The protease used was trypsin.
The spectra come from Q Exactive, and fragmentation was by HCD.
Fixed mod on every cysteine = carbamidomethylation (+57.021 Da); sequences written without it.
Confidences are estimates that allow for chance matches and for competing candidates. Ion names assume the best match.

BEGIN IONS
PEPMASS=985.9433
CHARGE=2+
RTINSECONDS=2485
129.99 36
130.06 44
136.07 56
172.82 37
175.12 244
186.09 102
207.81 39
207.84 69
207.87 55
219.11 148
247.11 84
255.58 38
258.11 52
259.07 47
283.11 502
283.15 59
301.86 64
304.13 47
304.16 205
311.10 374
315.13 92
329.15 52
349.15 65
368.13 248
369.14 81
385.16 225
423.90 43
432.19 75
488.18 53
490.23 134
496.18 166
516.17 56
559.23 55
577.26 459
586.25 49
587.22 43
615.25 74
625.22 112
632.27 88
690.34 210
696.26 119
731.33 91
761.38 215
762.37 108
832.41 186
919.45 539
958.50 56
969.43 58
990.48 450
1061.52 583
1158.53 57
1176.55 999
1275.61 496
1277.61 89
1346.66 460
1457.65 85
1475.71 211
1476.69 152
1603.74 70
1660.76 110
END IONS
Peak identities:
175.12  y(1)
304.16  y(2)
490.23  y(4)
577.26  y(5)
690.34  y(6)
761.38  y(7)
832.41  y(8)
919.45  y(9)
990.48  y(10)
1061.52  y(11)
1176.55  y(12)
1275.61  y(13)
1346.66  y(14)
1475.71  y(15)
1603.74  y(16)
1660.76  y(17)
311.10  b(2)
368.13  b(3)
496.18  b(4)
625.22  b(5)
696.26  b(6)
1158.53  y(12)-H2O
247.11  b(2)-CH4SO
304.13  b(3)-CH4SO
432.19  b(4)-CH4SO
632.27  b(6)-CH4SO
283.11  a(2)
186.09  internal-GQ
258.11  internal-QE
315.13  internal-GQE
329.15  internal-QEA
349.15  internal-YGQ
136.07  Y immonium
Likeliest peptide: M[Oxidation]YGQEAVDAASAAISGEER
How sure: firm, 99%
Modifications: oxidation on M1; Calculated mass: 1969.8687 Da; Share of listed intensity explained: 80%; Bonds covered: 16 of 18; Precursor neutral mass: 1969.872 Da; Order not shown by the fragments: M1-Y2, G16-E17